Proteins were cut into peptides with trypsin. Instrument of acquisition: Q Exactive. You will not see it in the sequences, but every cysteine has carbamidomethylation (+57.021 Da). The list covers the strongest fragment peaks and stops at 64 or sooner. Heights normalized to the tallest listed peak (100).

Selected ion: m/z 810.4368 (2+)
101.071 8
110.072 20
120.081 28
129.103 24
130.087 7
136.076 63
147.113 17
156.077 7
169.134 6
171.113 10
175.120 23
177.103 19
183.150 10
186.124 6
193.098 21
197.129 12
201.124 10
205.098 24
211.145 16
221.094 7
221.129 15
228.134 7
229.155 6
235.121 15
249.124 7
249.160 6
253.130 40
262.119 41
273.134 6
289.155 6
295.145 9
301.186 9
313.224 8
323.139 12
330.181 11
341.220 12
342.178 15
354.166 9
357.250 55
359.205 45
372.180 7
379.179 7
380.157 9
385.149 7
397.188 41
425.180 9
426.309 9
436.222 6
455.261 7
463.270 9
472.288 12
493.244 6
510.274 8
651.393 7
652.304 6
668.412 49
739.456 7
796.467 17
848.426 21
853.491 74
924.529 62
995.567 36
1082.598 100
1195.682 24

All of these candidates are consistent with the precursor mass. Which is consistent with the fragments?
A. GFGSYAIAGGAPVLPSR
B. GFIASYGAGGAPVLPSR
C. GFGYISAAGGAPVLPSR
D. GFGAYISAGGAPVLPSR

Option: C; peptide: GFGYISAAGGAPVLPSR.

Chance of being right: 0.90
Peak assignments: y1 175.120 | y3 359.205 | y4 472.288 | y6 668.412 | y8 796.467 | y9 853.491 | y10 924.529 | y11 995.567 | y12 1082.598 | y13 1195.682 | b2 205.098 | b3 262.119 | b4 425.180 | y3-NH3 342.178 | y4-NH3 455.261 | a2 177.103 | a4 397.188 | int PV-CO 169.134 | int LP-CO 183.150 | int GY-CO 193.098 | int PV 197.129 | int IS 201.124 | int LP 211.145 | int GY 221.094 | F immonium 120.081 | Y immonium 136.076